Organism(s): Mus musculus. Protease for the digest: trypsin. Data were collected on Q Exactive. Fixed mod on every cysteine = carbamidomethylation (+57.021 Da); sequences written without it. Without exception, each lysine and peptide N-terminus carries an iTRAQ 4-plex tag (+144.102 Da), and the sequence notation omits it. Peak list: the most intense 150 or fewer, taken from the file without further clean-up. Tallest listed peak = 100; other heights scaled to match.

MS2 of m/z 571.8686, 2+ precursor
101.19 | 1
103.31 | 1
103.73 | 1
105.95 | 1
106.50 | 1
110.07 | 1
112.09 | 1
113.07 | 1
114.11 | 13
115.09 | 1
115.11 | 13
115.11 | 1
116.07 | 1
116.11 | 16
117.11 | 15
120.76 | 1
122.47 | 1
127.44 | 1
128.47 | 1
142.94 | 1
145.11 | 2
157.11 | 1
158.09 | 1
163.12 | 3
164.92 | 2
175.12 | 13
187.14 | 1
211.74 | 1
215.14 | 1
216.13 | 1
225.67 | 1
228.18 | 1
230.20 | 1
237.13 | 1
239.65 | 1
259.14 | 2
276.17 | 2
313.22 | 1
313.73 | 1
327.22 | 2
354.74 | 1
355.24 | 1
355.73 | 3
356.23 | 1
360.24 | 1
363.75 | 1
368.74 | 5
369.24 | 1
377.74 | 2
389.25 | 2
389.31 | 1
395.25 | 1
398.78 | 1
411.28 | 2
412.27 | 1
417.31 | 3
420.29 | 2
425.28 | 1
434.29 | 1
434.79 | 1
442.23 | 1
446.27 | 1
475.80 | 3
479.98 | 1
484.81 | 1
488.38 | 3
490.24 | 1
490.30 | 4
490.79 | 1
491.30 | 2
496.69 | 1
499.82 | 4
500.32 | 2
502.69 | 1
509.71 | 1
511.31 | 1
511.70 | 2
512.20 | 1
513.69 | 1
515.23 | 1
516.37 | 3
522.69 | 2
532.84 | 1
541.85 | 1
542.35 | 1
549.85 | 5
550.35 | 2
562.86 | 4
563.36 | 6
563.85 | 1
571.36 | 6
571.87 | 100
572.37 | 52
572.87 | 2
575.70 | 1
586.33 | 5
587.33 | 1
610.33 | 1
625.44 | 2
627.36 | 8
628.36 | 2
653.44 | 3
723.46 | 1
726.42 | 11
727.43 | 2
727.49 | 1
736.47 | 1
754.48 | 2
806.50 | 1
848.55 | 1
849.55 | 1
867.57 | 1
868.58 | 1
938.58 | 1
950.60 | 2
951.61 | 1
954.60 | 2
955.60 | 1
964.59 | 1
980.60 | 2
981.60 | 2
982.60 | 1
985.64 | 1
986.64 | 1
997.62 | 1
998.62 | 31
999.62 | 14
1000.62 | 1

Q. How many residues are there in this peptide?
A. Residue count: 7.

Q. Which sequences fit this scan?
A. KVHTITR
Certainty: confident, 99%

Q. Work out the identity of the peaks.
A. 110.07 immonium H; 112.09 immonium R-17; 114.11 reporter ion; 115.11 reporter ion; 115.11 reporter ion; 116.11 reporter ion; 117.11 reporter ion; 145.11 intact tag; 157.11 y1-18; 158.09 y1-17; 175.12 y1; 187.14 internal TI-28; 215.14 internal TI; 237.13 internal VH; 259.14 y2-17; 276.17 y2; 368.74 b4-18^2; 369.24 b4-18^2 13C; 377.74 b4^2; 389.25 y3; 389.31 a1; 417.31 b1; 425.28 b5-18^2; 434.29 b5^2; 434.79 b5^2 13C; 475.80 b6-18^2; 484.81 b6^2; 488.38 a2; 490.30 y4; 491.30 y4 13C; 516.37 b2; 562.86 precursor-18^2; 563.36 precursor-17^2; 571.87 precursor^2; 572.37 precursor^2 13C; 572.87 precursor^2 13C2; 610.33 y5-17; 625.44 a3; 627.36 y5; 628.36 y5 13C; 653.44 b3; 726.42 y6; 727.43 y6 13C; 736.47 b4-18; 754.48 b4; 849.55 b5-18; 867.57 b5; 950.60 b6-18; 951.61 b6-18 13C

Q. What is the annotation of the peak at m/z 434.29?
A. The annotation at m/z 434.29 is b5^2, which stands for the first 5 residues (KVHTI), charge 2+.

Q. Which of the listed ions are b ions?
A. b1, b2, b3, b4, b5 and b6.

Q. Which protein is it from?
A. Cilia- and flagella-associated protein 144 (Cfap144, Q5NC57), residues 44 to 50.